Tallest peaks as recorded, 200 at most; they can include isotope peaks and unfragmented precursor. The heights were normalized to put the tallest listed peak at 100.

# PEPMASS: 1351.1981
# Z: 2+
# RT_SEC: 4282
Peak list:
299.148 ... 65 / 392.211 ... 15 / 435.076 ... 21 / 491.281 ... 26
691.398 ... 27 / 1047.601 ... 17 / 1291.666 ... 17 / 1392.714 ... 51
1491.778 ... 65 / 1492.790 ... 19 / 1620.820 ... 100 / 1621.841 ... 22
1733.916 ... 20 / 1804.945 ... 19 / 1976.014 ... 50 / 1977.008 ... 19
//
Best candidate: VDGAVGNLGNAIEVTEDGSIVTVVSSAK
Probability correct: 0.90
Calculated mass: 2700.3818 Da; Explained intensity: 81%; Source protein: Large ribosomal subunit protein eL22B (RPL22B, P56628); Location: 43-70; Taxon: Saccharomyces cerevisiae; Stretches of unproven order: V1-L8, G9-N10, E16-D17, G18-V21, T22-V23, S25-K28
Peak identities:
y_4	392.211
y_5	491.281
y_7	691.398
y_11	1047.601
y_13	1291.666
y_14	1392.714
y_15	1491.778
y_15 isotope	1492.790
y_16	1620.820
y_17	1733.916
y_18	1804.945
y_20	1976.014
y_20 isotope	1977.008

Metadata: The sample was prepared from Saccharomyces cerevisiae. Sample details: strain: BY4741; material: cells; genotype: MAK3-protein A tagged; treatment: bait Mak3p (NatC); extract: IgG affinity purification of translating ribosomes (sel-TRAP). The proteins underwent trypsin digestion. Spectra were acquired by HCD fragmentation; the instrument was Q Exactive.